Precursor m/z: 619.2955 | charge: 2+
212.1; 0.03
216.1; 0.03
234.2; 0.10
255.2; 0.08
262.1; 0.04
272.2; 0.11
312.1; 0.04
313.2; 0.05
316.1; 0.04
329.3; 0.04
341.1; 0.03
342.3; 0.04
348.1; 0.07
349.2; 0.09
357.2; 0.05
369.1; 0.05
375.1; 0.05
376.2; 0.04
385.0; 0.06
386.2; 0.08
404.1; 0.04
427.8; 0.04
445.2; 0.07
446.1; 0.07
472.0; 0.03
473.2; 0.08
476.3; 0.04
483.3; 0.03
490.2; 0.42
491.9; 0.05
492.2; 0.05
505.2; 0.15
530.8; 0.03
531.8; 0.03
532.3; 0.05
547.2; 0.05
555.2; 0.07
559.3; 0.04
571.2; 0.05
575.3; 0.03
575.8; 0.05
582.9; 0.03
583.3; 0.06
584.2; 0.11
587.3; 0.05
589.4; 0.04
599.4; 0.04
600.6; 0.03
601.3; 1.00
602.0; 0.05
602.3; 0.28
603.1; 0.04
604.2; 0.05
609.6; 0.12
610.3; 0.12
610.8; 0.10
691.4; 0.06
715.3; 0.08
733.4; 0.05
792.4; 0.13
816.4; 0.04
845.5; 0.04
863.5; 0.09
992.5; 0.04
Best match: SSAEATSVTEQK
ID confidence: very high
Other candidates: none
PTMs: none
Molecular formula: C49H84N14O23
Cleavages seen: 7 of 11
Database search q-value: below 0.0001
Taxon: Prymnesium parvum
Neutral mass: 1236.576 Da
Residues whose order the peaks leave open: S2-A3, S7-V8, E10-K12
Identified fragments: 375.1 is b4; 386.2 is y3-H2O; 404.1 is y3; 505.2 is y4; 547.2 is b6; 575.8 is y11^2; 587.3 is y5-NH3; 610.3 is prec-H2O^2; 691.4 is y6; 715.3 is b8-H2O; 733.4 is b8; 792.4 is y7; 816.4 is b9-H2O; 845.5 is y8-H2O; 863.5 is y8; 992.5 is y9

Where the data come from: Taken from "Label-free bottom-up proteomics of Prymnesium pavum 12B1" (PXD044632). The sample comes from Prymnesium parvum. Recorded for this sample: strain: 12B1; material: lyophilized cell pellet; extract: tryptic peptides (urea/SDS lysate). The digestion used trypsin. MS2 spectra: CID, acquired on Orbitrap Fusion. The fragment scans are low resolution (about ±0.5 m/z).